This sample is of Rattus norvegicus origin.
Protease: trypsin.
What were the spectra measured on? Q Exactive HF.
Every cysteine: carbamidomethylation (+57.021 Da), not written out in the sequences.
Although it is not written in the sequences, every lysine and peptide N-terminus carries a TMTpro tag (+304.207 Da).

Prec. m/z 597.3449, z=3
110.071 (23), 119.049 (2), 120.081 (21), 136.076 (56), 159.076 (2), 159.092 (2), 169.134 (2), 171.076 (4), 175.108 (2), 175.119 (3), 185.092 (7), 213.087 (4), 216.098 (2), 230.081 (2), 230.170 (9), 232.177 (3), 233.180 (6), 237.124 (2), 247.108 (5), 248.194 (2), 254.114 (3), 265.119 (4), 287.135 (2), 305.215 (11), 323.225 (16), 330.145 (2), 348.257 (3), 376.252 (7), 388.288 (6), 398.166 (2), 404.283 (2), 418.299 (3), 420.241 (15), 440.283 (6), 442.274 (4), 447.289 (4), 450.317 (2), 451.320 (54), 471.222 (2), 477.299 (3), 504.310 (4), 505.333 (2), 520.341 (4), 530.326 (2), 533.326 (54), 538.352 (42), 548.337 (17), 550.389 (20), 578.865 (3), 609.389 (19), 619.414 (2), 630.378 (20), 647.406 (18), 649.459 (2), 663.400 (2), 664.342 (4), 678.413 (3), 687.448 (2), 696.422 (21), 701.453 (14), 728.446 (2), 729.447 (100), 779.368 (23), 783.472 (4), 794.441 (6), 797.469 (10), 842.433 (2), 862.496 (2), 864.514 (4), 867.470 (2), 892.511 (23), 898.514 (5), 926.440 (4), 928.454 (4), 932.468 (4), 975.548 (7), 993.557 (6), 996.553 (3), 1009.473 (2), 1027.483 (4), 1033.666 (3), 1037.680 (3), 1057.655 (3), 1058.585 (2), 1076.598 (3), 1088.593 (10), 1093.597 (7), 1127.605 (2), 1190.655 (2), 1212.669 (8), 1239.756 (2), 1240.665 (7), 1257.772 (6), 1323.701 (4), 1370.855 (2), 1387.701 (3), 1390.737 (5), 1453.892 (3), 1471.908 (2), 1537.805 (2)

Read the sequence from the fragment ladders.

Precursor (3+) at m/z 597.3449: neutral mass 1789.013 Da.

We read the y series from the C-terminus, starting from water plus a proton (19.018):
y1 451.320: +432.302 = K(+304.21)
y2 538.352: +87.032 = S
y3 609.389: +71.037 = A
y4 696.422: +87.033 = S
y5 797.469: +101.047 = T
y6 898.514: +101.045 = T
End of the y ladder to MH+: 891.51 = a gap (residues unknown)

b series, N-terminal end first, starting from the mass of a proton (1.007):
b1 420.241: +419.234 = D with the terminal +304.21
b2 533.326: +113.085 = L/I
b3 630.378: +97.052 = P
b4 729.447: +99.069 = V
b5 892.511: +163.064 = Y
b6 993.557: +101.046 = T

We match the spectrum to DLPVYTTSASK, calculated mass 1789.012 Da. These steps cannot tell L from I.

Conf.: near certain, 99%
Marked peaks: y1+ = 451.320, y2+ = 538.352, y3+ = 609.389, y4+ = 696.422, y5+ = 797.469, y6+ = 898.514, b1+ = 420.241, b2+ = 533.326, b3+ = 630.378, b4+ = 729.447, b5+ = 892.511, b6+ = 993.557, y2-H2O+ = 520.341, y4-H2O+ = 678.413, y9-NH3+ = 1240.665, b6-H2O+ = 975.548, b7-H2O+ = 1076.598, a2+ = 505.333, a4+ = 701.453, a5+ = 864.514, int. SA = 159.076, int. YT-CO = 237.124, int. YT-H2O = 247.108, int. YT = 265.119, imm(Y) = 136.076, intact tag = 305.215